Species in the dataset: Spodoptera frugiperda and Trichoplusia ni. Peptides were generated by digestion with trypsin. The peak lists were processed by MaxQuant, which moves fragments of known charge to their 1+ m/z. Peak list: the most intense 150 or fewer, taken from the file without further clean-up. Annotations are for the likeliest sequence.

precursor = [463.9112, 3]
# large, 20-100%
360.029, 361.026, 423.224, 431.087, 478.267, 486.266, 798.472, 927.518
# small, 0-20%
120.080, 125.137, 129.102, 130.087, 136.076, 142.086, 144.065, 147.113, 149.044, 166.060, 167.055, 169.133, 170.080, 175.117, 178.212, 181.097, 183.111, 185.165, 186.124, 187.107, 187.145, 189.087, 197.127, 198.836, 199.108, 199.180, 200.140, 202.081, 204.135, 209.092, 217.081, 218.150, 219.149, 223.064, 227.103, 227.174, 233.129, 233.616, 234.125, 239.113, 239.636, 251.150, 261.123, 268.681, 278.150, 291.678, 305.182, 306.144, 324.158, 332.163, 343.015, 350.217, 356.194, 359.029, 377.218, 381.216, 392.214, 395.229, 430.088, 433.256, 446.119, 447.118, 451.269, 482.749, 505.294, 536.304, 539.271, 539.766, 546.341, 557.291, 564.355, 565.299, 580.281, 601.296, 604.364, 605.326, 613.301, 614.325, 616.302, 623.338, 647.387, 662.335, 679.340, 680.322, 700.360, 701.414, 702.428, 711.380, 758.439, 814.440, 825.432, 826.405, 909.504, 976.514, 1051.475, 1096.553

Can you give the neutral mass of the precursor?
The neutral mass is 1388.712 Da, from (m/z − 1.00728) × 3.

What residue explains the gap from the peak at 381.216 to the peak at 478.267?
With a residue mass of 97.053, proline (P) matches the gap of 97.051.

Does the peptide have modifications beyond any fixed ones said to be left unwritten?
Yes, the peptide is modified: oxidation on M6.

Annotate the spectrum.
| m/z | ion |
|---|---|
| 147.113 | y1 +K |
| 218.150 | y2 +A |
| 381.216 | y3 +Y |
| 478.267 | y4 +P |
| 239.636 | y4^2 |
| 565.299 | y5 +S |
| 679.340 | y6 +N |
| 350.217 | b3 +VIH |
| 451.269 | b4 +T |
| 564.355 | b5 +I |
| 711.380 | b6 +M(+15.99) |
| 356.194 | b6^2 |
| 825.432 | b7 +N |
| 129.102 | y1-18 |
| 130.087 | y1-17 |
| 200.140 | y2-18 |
| 976.514 | y9-64 |
| 580.281 | y10-18^2 |
| 433.256 | b4-18 |
| 546.341 | b5-18 |
| 647.387 | b6-64 |
| 613.301 | b11-18^2 |
| 185.165 | a2 |
| 332.163 | int PYA |
| 136.076 | imm. Y |

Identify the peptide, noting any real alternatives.
#1 VIHTIM(+15.99)NSPYAK (prob. 99%)

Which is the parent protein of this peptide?
Tubulin gamma chain (LOC118275941, A0A2H1W935, Spodoptera frugiperda), residues 73 to 84 (not unique: other genes encoding it, 1).

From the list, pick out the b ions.
b3, b4, b5, b6 and b7.

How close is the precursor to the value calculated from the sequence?
The computed m/z is 463.9114; the error is therefore -0.3 ppm.